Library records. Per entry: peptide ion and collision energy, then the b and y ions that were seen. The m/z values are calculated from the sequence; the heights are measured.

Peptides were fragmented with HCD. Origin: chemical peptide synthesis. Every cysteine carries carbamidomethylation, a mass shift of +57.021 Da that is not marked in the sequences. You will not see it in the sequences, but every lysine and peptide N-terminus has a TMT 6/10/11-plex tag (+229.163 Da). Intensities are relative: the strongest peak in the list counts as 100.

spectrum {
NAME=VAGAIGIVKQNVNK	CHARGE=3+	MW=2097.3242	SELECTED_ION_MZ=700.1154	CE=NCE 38
n,m/z (Th),height,assignment
1,329.2386,100,b1
2,376.2757,40,y1
3,400.2757,47,b2
4,457.2972,27,b3
5,490.3187,51,y2
6,528.3343,68,b4
7,589.3871,25,y3
8,594.8769,30,y6++
9,634.4288,40,b9++
10,641.4184,35,b5
11,644.4111,25,y7++
12,698.4398,69,b6
13,703.4300,39,y4
14,729.4639,41,y9++
15,755.4795,32,b11++
16,786.0059,22,y10++
17,805.0137,15,b12++
18,811.5239,31,b7
19,821.5244,9,y11++
20,831.4886,30,y5
21,850.0352,30,y12++
22,862.0352,10,b13++
23,885.5537,62,y13++
24,910.5923,16,b8
25,1188.7465,10,y6
26,1287.8149,7,y7
27,1457.9204,6,y9
}

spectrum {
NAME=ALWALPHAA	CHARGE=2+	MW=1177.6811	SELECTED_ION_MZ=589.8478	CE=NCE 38
n,m/z (Th),height,assignment
1,161.0921,1,y2
2,298.1510,16,y3
3,301.2073,9,b1
4,395.2037,22,y4
5,414.2914,19,b2
6,508.2878,1,y5
7,509.8054,11,b7++
8,545.3240,2,b8++
9,600.3707,29,b3
10,671.4078,100,b4
11,784.4919,73,b5
}

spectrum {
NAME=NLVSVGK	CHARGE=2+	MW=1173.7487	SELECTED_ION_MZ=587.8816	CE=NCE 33
n,m/z (Th),height,assignment
1,344.2131,50,b1
2,376.2757,26,y1
3,433.2972,48,y2
4,457.2972,67,b2
5,532.3656,18,y3
6,556.3656,63,b3
7,619.3976,100,y4
8,643.3976,32,b4
9,718.4661,57,y5
10,742.4661,18,b5
11,799.4875,6,b6
12,831.5501,21,y6
}

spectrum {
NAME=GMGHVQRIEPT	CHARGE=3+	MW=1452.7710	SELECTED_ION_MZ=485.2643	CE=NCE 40
n,m/z (Th),height,assignment
1,120.0655,4,y1
2,217.1183,34,y2
3,287.1917,9,b1
4,306.6599,33,b4++
5,356.1941,4,b5++
6,418.2321,25,b2
7,420.2234,9,b6++
8,475.2536,100,b3
9,490.2696,12,y8++
10,498.2740,27,b7++
11,554.8160,6,b8++
12,612.3126,24,b4
13,615.3461,4,y5
14,619.3373,14,b9++
15,711.3809,6,b5
16,743.4046,17,y6
17,839.4395,3,b6
18,842.4730,15,y7
19,1036.5535,2,y9
}

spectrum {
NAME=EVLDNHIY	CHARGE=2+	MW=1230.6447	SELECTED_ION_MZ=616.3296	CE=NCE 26
n,m/z (Th),height,assignment
1,182.0812,2,y1
2,295.1652,4,y2
3,432.2242,2,y3
4,458.2812,1,b2
5,469.2507,100,b6++
6,525.7927,45,b7++
7,546.2671,5,y4
8,571.3653,1,b3
9,686.3922,17,b4
10,800.4351,44,b5
11,937.4941,15,b6
}

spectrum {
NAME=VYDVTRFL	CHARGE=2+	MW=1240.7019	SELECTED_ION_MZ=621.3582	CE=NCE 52
n,m/z (Th),height,assignment
1,132.1019,3,y1
2,279.1703,12,y2
3,329.2386,44,b1
4,435.2714,5,y3
5,492.3019,18,b2
6,536.3191,3,y4
7,607.3289,100,b3
8,635.3875,10,y5
9,706.3973,7,b4
10,750.4145,1,y6
11,807.4450,2,b5
12,913.4778,1,y7
}

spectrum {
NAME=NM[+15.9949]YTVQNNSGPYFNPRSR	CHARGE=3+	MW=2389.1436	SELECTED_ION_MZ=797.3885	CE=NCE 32
n,m/z (Th),height,assignment
1,258.1561,100,y4++
2,547.2805,100,y9++
3,818.4030,100,y14++
4,854.4280,100,b5
}

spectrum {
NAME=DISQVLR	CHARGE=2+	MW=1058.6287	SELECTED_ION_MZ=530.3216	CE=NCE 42
n,m/z (Th),height,assignment
1,175.1190,100,y1
2,288.2030,8,y2
3,345.1971,46,b1
4,387.2714,5,y3
5,458.2812,26,b2
6,515.3300,5,y4
7,545.3132,36,b3
8,602.3621,12,y5
9,673.3718,82,b4
10,715.4461,48,y6
11,772.4402,29,b5
12,885.5243,7,b6
}